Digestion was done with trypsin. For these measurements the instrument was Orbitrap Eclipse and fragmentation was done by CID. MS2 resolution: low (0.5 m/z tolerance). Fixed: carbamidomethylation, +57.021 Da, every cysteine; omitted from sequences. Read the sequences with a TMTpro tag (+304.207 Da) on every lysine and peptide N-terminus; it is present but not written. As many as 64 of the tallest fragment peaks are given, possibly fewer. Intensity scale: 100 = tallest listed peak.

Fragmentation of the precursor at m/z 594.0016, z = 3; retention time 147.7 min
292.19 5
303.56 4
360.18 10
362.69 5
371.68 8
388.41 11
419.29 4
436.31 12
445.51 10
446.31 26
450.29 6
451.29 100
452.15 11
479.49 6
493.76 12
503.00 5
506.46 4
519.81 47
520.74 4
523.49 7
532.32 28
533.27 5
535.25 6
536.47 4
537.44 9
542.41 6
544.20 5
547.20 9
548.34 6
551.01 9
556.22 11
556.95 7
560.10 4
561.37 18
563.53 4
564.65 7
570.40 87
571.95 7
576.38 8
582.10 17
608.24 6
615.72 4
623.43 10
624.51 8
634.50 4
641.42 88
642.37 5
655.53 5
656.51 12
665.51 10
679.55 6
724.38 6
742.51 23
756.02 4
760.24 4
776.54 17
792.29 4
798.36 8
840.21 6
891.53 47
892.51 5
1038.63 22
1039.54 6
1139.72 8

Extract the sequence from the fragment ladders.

For the precursor at m/z 594.0016 in charge state 3+, the neutral mass is 1778.983 Da.

y series read C-terminus first; origin at water plus a proton (19.018):
y1 451.29: +432.27 = K(+304.21)
y 641.42: +190.13 = residues not identified by this step
y 742.51: +101.09 = T
From the last y ion to the whole peptide (MH+): 1037.48 = residues not identified by this step

b ladder from the N-terminus, baseline proton = 1.007:
b1 419.29: +418.28 = N with the terminal +304.21
b2 532.32: +113.03 = L/I
b4 776.54: +244.22 = a gap, perhaps D + E, or F + P, or L/I + M, or M(+15.99) + P
b5 891.53: +114.99 = D
b6 1038.63: +147.10 = F
b7 1139.72: +101.09 = T
End of the b ladder to MH+ - H2O: 622.26 = residues not identified by this step

Combined: NL[244.22]DFT[190.13]K. These steps give only the mass of each gap. Leu and Ile weigh the same, so both are written L.

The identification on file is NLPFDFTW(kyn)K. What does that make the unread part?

Gap 244.22 -> PF (244.121)
Gap 190.13 -> W(kyn) (190.074)
Whole peptide: calculated 1778.985 Da, measured 1778.983.

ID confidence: strong, 90%
Annotation: 451.29 [y1 +K] | 641.42 [y2 +W(kyn)] | 742.51 [y3 +T] | 371.68 [y3++] | 445.51 [y4++ +F] | 503.00 [y5++ +D] | 576.38 [y6++ +F] | 419.29 [b1 +N] | 532.32 [b2 +L] | 776.54 [b4 +PF] | 891.53 [b5 +D] | 446.31 [b5++] | 1038.63 [b6 +F] | 519.81 [b6++] | 1139.72 [b7 +T] | 570.40 [b7++] | 665.51 [b8++ +W(kyn)] | 623.43 [y2-H2O] | 724.38 [y3-H2O] | 436.31 [y4-H2O++] | 493.76 [y5-H2O++] | 561.37 [b7-H2O++] | 656.51 [b8-H2O++] | 452.15 [y1 iso1] | 533.27 [b2 iso1] | 642.37 [y2 iso1] | 892.51 [b5 iso1] | 1039.54 [b6 iso1]